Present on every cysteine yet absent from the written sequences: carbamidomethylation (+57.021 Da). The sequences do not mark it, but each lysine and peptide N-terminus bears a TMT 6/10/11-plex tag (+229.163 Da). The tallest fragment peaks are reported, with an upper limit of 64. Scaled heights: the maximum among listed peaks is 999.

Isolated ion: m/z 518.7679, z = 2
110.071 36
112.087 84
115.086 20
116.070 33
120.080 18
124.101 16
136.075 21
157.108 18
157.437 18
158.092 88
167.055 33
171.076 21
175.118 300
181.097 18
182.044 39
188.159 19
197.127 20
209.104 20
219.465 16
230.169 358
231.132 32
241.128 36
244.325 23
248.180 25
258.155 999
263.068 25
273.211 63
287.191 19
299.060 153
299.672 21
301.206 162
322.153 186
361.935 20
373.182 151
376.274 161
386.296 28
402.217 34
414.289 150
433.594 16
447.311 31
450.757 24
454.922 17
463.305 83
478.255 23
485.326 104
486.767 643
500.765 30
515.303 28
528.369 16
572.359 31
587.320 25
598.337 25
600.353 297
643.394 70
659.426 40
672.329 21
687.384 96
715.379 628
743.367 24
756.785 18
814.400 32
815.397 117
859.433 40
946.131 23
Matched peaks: 175.12 y1, 322.15 y2, 301.21 b1, 414.29 b2, 485.33 b3, 600.35 b4, 715.38 b5, 157.11 y1-H2O, 158.09 y1-NH3, 258.16 y2-CH4SO, 373.18 y3-CH4SO, 672.33 y6-CH4SO, 273.21 a1, 386.30 a2, 572.36 a4, 687.38 a5, 486.77 precursor-CH4SO(2+), 112.09 imm R-NH3, 230.17 tag ion
Hits:
1. ALADDM(ox)R	98%
PTMs: oxidation on M6 | Precursor error: -0.9 ppm | Intensity explained: 74% | Bonds covered: 6 of 6 | Source protein: Uncharacterized protein (CHLRE_09g395769v5, A0A2K3DEL0) | Position in protein: 733-739 | Precursor neutral mass: 1035.521 Da | Order taken from the database: none

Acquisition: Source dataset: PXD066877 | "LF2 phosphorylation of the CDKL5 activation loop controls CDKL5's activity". Taxonomy: Chlamydomonas reinhardtii. Sample conditions: method: TMT 6-plex, Q Exactive Plus. The sample was digested using trypsin. The method of fragmentation was HCD.